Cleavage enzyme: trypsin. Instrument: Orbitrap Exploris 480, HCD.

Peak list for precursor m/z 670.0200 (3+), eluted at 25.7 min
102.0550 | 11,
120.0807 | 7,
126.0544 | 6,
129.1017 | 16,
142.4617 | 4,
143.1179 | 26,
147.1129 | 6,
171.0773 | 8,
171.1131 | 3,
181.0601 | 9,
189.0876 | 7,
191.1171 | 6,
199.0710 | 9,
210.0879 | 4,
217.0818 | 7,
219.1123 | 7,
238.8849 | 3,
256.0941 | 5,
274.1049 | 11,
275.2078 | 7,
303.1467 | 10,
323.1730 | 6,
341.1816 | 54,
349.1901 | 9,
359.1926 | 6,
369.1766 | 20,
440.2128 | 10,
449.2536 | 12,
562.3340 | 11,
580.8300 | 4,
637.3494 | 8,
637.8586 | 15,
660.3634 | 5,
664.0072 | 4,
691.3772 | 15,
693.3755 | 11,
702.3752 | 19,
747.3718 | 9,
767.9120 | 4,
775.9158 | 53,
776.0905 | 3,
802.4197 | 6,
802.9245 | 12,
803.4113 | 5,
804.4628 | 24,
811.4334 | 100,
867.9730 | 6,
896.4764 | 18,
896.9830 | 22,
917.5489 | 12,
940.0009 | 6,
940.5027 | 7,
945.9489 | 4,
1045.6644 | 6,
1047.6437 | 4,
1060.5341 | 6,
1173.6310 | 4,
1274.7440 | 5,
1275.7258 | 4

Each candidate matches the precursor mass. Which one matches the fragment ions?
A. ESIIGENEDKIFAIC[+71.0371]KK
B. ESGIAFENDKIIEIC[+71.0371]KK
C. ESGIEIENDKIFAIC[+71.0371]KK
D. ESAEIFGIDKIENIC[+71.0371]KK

B, sequence ESGIAFENDKIIEIC[+71.0371]KK.

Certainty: 0.90
Ion assignments: 147.1129 y1 +K | 275.2078 y2 +K | 449.2536 y3 +C[+71.0371] | 562.3340 y4 +I | 691.3772 y5 +E | 804.4628 y6 +I | 917.5489 y7 +I | 580.8300 y9++ +DK | 637.8586 y10++ +N | 702.3752 y11++ +E | 775.9158 y12++ +F | 811.4334 y13++ +A | 867.9730 y14++ +I | 896.4764 y15++ +G | 940.0009 y16++ +S | 217.0818 b2 +ES | 274.1049 b3 +G | 129.1017 y1-H2O | 693.3755 y11-H2O++ | 802.4197 y13-H2O++ | 802.9245 y13-NH3++ | 199.0710 b2-H2O | 256.0941 b3-H2O | 369.1766 b4-H2O | 440.2128 b5-H2O | 102.0550 a1 | 189.0876 a2 | 664.0072 p-H2O+++ | 143.1179 int(GI-CO) | 171.1131 int(GI) | 191.1171 int(AF-CO) | 219.1123 int(AF) | 303.1467 int(C[+71.0371]K) | 120.0807 immonium F | 896.9830 y15++ isotope | 940.5027 y16++ isotope